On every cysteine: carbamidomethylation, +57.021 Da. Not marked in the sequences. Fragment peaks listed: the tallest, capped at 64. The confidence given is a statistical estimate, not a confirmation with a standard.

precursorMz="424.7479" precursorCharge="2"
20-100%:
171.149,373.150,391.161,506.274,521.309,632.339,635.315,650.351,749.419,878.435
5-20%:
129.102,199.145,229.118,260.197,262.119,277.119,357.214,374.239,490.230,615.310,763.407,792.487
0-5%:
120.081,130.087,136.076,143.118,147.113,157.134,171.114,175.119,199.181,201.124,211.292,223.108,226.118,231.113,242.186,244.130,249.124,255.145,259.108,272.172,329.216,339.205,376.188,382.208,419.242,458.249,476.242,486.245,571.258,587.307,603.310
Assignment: VVEFNLK (99%)
Modified residues: none
Chemical formula: C40H65N9O11
Calculated mass: 847.4804 Da
Matched intensity: 68%
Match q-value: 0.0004
Protein: Isopropylmalate dehydrogenase-like domain-containing protein (PPAR00522_LOCUS9329, A0A7S0V153)
Location: 107-113
Observed mass: 847.481 Da
Stretches of unproven order: none
Fragment assignments: 120.081 F immonium, 129.102 y1-H2O, 130.087 y1-NH3, 147.113 y1, 171.149 a2, 199.145 b2, 201.124 VE-CO internal, 229.118 VE internal, 242.186 y2-H2O, 249.124 EF-CO internal, 259.108 EF-H2O internal, 260.197 y2, 262.119 FN internal, 277.119 EF internal, 357.214 y3-NH3, 373.150 EFN-H2O internal, 374.239 y3, 376.188 VEF internal, 391.161 EFN internal, 490.230 VEFN internal, 521.309 y4, 632.339 y5-H2O, 650.351 y5, 749.419 y6
Likely co-fragmented peptide: VALLDKESFPR, charge 3, m/z 425.58; its peaks: 171.114 b2, 175.119 y1, 272.172 y2, 419.242 y3, 506.274 y4, 635.315 y5, 763.407 y6, 878.435 y7

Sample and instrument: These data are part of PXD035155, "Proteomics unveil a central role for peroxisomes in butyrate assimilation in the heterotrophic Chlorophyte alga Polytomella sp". Organism of origin: Polytomella sp. SAG 198.80. Sample conditions: strain: SAG 198.80; material: cells; medium: HBP medium with butyrate (1 gC/L); time: exponential growth phase. Digestion was done with trypsin. Note that the instrument was Q Exactive HF.